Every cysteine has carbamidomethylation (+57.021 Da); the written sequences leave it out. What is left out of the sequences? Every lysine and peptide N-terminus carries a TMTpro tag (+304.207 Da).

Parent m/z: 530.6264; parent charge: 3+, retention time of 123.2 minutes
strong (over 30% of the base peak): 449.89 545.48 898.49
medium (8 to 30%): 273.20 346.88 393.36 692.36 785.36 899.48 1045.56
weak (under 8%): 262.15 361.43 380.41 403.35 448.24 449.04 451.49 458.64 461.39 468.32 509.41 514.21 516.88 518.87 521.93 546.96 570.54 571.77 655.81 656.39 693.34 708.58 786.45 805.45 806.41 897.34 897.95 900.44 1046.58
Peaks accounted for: 262.15 (y2), 273.20 (y5++), 346.88 (y6++), 393.36 (b4++), 403.35 (y7++), 448.24 (y4), 449.04 (y4 13C), 449.89 (b5++), 509.41 (b2), 545.48 (y5), 656.39 (b3), 692.36 (y6), 693.34 (y6 13C), 785.36 (b4), 786.45 (b4 13C), 805.45 (y7), 806.41 (y7 13C), 898.49 (b5), 899.48 (b5 13C), 1045.56 (b6), 1046.58 (b6 13C)
First choice: GFFELFPSVSR
ID confidence: almost certain
Competing matches: none found
Modifications: only the fixed ones | Elemental formula: C70[13C]7H113N15[15N]2O19 | Monoisotopic mass: 1588.8574 Da | Matched intensity: 93% | Bonds covered: 7 of 10 | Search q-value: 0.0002 | Measured neutral mass: 1588.857 Da

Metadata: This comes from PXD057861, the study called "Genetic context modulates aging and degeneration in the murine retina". Species: Mus musculus. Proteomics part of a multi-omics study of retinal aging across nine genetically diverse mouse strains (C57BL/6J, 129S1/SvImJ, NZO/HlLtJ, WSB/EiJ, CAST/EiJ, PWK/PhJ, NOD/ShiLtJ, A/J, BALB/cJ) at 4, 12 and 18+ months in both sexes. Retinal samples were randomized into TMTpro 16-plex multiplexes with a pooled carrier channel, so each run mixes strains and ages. Experimental condition: material: retina; mixed conditions: nine mouse strains at 4, 12 and 18 months, both sexes, plus pooled carrier channel. Proteolysis was carried out with trypsin. For these measurements the instrument was Orbitrap Eclipse and fragmentation was done by CID. Fragment masses are of low resolution, good to about 0.5 m/z.